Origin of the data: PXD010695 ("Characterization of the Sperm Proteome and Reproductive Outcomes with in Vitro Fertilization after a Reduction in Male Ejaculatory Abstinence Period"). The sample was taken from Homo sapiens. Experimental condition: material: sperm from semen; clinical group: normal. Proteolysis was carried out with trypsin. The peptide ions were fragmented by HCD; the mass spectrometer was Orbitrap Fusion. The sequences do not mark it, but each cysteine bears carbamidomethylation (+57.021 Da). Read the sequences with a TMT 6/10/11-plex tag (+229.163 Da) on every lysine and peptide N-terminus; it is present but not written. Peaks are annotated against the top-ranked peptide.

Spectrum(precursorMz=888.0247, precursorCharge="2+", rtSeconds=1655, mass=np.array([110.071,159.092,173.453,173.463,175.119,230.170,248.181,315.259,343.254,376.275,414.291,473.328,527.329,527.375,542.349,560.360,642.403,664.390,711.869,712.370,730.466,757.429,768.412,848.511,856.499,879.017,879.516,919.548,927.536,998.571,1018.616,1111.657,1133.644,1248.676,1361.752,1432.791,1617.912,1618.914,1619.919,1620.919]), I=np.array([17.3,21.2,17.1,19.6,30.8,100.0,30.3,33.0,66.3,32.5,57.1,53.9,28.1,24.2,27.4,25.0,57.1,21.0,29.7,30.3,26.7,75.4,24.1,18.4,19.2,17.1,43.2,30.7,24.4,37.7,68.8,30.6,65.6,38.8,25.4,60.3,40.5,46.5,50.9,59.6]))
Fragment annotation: 110.071 [immonium H] | 175.119 [y1] | 230.170 [intact tag] | 315.259 [a1] | 343.254 [b1] | 414.291 [b2] | 527.329 [y5] | 527.375 [b3] | 642.403 [b4] | 664.390 [y6] | 757.429 [b5] | 848.511 [y8] | 856.499 [b6] | 879.017 [precursor-H2O²⁺] | 879.516 [precursor-NH3²⁺] | 919.548 [y9] | 927.536 [b7] | 998.571 [b8] | 1018.616 [y10] | 1111.657 [b9] | 1133.644 [y11] | 1248.676 [y12] | 1361.752 [y13] | 1432.791 [y14]
Proposed sequence: LALDDVAALHGPVVR
Confidence in the match: 99%
PTMs: only the fixed ones | Formula: C77[13C]4H136N21[15N]O22 | Calculated mass: 1774.0304 Da | Precursor error: +2.5 ppm | Bond coverage: 11 of 14 | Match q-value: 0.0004 | Species: Homo sapiens | Measured neutral mass: 1774.035 Da | Order not shown by the fragments: G11-V14